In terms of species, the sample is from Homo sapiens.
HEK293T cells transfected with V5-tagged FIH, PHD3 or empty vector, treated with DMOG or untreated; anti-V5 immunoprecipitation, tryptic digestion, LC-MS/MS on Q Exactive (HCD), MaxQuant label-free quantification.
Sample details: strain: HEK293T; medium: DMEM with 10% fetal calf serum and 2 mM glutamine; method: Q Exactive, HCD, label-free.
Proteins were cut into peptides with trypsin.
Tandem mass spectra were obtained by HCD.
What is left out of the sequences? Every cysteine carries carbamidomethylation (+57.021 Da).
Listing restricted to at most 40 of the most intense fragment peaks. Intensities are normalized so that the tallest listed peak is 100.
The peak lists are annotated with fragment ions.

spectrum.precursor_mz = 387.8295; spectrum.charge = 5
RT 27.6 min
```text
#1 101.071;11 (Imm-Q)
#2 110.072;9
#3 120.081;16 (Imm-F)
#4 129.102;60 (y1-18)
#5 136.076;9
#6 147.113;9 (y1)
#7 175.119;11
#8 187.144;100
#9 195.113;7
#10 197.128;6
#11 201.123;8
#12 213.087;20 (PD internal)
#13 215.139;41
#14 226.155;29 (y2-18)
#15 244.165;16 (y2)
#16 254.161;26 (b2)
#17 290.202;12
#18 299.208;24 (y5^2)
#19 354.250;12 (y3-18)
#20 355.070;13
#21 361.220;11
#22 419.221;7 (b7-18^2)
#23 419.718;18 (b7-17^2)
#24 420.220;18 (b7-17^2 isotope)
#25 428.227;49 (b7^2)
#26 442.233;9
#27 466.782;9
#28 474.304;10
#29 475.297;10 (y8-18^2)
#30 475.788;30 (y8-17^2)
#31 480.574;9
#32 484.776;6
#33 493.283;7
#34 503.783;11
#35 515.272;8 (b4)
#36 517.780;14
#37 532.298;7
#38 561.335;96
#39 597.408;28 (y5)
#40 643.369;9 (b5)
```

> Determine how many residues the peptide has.
Peptide length = 16 residues.

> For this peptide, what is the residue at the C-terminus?
The residue is lysine (K).

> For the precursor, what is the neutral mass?
The value is 1934.111 Da, the product of (m/z − 1.00728) and 5.

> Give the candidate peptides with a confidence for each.
RPNFKPDIQEIPKKPK
P(correct): 99%